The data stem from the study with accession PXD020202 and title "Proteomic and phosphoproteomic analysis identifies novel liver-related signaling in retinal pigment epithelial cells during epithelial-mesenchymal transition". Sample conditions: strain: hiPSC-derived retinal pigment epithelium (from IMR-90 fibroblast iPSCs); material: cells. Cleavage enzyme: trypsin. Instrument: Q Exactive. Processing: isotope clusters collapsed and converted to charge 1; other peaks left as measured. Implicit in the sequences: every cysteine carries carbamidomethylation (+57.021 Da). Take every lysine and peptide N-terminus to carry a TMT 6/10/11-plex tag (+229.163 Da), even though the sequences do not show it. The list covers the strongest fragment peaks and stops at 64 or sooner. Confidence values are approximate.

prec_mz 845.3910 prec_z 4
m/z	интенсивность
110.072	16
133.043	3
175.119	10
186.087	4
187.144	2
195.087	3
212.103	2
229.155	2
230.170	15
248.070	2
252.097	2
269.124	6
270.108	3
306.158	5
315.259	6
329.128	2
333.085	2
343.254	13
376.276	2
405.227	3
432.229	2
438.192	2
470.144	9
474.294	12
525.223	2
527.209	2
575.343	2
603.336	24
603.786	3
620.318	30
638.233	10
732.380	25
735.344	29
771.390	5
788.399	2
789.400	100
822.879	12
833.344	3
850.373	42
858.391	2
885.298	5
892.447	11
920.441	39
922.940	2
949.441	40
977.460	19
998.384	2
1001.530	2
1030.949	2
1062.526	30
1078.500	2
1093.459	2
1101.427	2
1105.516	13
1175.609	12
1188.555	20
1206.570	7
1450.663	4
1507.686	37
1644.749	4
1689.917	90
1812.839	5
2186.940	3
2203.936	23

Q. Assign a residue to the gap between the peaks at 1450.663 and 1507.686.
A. Spacing 57.023 -> glycine (G), residue mass 57.021.

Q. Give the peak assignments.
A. y1 +R 175.119, y2 +M 306.158, y3 +V 405.227, y5 +NT 620.318, y6 +D 735.344, y7 +D 850.373, y8 +V 949.441, y9 +L 1062.526, y10 +I 1175.609, y12 +CD 1450.663, y13 +G 1507.686, y14 +H 1644.749, y14++ 822.879, y15++ +A 858.391, y16 +P 1812.839, b1 +I 343.254, b2 +M 474.294, b3 +E 603.336, b4 +E 732.380, b5 +G 789.400, b6 +M 920.441, b7 +G 977.460, b8 +Q 1105.516, b9 +T 1206.570, b18 2203.936, y7-NH3 833.344, b5-H2O 771.390, b9-H2O 1188.555, b18-H2O++ 1093.459, a1 315.259, a3 575.343, a6 892.447, internal-GQ 186.087, internal-HG 195.087, internal-SC 248.070, internal-CPA 329.128, internal-GCD 333.085, internal-HGCD 470.144, internal-PAHGCD 638.233, imm. H 110.072, imm. C(cam) 133.043, intact tag 230.170

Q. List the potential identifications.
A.
  IMEEGMGQTISCPAHGCDILVDDNTVMR [99%]

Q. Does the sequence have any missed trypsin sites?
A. Missed sites: 0.